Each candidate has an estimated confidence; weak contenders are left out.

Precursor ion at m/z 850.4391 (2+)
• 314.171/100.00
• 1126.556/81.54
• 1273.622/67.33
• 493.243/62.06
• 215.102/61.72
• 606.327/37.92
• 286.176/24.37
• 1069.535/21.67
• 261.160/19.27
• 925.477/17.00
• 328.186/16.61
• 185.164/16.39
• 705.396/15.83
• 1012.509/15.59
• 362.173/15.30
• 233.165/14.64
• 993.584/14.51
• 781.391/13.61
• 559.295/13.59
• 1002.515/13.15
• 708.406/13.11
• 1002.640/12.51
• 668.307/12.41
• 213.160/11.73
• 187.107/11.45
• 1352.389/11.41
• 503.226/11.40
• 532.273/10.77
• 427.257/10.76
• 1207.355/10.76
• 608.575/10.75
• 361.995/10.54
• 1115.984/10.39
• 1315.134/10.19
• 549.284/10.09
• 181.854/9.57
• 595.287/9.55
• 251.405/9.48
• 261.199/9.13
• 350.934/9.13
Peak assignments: y(4) 493.243 | y(5) 606.327 | y(6) 705.396 | y(8) 925.477 | y(9) 1012.509 | y(10) 1069.535 | y(11) 1126.556 | y(12) 1273.622 | b(2) 215.102 | b(3) 314.171 | b(4) 427.257 | a(2) 187.107 | a(3) 286.176 | int VI-CO 185.164 | int VI 213.160 | int IF-CO 233.165 | int IF 261.160 | int DVI 328.186
Proposed peptides: {"VDVIFGGSGYVLSQMK": 0.99}
Modifications: none | Calculated mass: 1698.8651 Da | Mass error: -0.9 ppm | Share of listed intensity explained: 71% | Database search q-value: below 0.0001 | Protein: ABC transporter, periplasmic substrate-binding protein (CT0670, Q8KEL8) | Location: 56-71 | Measured neutral mass: 1698.864 Da | Residues whose order the peaks leave open: V1-D2, G9-Y10, S13-K16

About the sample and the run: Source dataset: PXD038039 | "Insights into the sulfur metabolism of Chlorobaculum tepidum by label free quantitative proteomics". This sample is of Chlorobaculum tepidum TLS origin. The sample: material: whole cell lysate; time: 40 hours post incubation. Proteins were cut into peptides with trypsin. How were the ions fragmented? By HCD.